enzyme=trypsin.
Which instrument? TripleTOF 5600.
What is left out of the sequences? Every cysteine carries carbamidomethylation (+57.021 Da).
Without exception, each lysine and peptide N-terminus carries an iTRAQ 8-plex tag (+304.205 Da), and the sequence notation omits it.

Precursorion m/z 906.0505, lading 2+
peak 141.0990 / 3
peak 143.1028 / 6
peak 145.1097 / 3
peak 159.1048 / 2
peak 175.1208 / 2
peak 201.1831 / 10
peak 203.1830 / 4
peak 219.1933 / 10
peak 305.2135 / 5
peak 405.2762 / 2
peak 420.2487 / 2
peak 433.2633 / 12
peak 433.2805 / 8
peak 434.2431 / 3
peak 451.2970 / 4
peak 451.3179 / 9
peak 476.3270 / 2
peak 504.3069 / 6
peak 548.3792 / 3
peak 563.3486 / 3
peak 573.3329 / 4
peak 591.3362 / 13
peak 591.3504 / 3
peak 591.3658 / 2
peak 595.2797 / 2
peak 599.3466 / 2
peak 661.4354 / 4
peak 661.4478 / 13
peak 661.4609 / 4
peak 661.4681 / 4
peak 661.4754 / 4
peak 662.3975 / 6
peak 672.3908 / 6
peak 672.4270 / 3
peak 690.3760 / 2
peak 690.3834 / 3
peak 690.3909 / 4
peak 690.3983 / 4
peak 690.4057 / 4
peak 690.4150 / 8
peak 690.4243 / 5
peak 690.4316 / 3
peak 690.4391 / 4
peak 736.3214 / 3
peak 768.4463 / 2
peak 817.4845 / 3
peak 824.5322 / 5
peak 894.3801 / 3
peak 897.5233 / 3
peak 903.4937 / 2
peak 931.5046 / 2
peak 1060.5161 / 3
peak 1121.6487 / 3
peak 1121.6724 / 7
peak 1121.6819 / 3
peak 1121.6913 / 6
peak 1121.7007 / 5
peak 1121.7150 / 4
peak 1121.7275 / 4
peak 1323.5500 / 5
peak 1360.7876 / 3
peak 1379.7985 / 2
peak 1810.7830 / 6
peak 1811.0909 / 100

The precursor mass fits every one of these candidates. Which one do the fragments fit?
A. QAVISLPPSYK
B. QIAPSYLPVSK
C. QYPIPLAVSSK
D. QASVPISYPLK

D

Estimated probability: 99%
Matched peaks: 1811.0909 -> prec, 591.3362 -> b3, 433.2633 -> b1, 451.3179 -> y1, 1121.6913 -> y7, 504.3069 -> b2, 672.3908 -> b4-H2O, 305.2135 -> whole tag, 824.5322 -> y4, 573.3329 -> b3-H2O, 661.4609 -> y3, 690.4057 -> b4, 563.3486 -> a3, 897.5233 -> prec-NH3++, 1360.7876 -> b10, 405.2762 -> a1